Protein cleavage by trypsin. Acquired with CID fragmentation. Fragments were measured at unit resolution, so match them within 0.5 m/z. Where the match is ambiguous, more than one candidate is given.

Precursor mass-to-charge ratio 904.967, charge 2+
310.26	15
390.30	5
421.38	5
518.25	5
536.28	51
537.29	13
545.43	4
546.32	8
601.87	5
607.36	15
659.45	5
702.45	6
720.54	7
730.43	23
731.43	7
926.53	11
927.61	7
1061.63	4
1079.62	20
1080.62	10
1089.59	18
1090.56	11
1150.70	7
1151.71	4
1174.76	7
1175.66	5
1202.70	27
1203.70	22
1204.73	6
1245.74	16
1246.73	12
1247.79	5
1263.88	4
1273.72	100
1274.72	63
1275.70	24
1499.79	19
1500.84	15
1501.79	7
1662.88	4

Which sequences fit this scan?
MREEIAPVYLAPEYK [0.99]

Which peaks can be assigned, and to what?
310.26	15 [y2]
390.30	5 [?]
421.38	5 [y3-H2O]
518.25	5 [?]
536.28	51 [y4]
537.29	13 [y4 13C]
545.43	4 [b9^2]
546.32	8 [b4]
601.87	5 [b10^2]
607.36	15 [y5]
659.45	5 [b5]
702.45	6 [?]
720.54	7 [y6]
730.43	23 [b6]
731.43	7 [b6 13C]
926.53	11 [b8]
927.61	7 [b8 13C]
1061.63	4 [?]
1079.62	20 [y9]
1080.62	10 [y9 13C]
1089.59	18 [b9]
1090.56	11 [b9 13C]
1150.70	7 [y10]
1151.71	4 [y10 13C]
1174.76	7 [a10]
1175.66	5 [?]
1202.70	27 [b10]
1203.70	22 [b10 13C]
1204.73	6 [?]
1245.74	16 [y11-H2O or a11]
1246.73	12 [?]
1247.79	5 [?]
1263.88	4 [y11]
1273.72	100 [b11]
1274.72	63 [b11 13C]
1275.70	24 [?]
1499.79	19 [b13]
1500.84	15 [b13 13C]
1501.79	7 [?]
1662.88	4 [b14]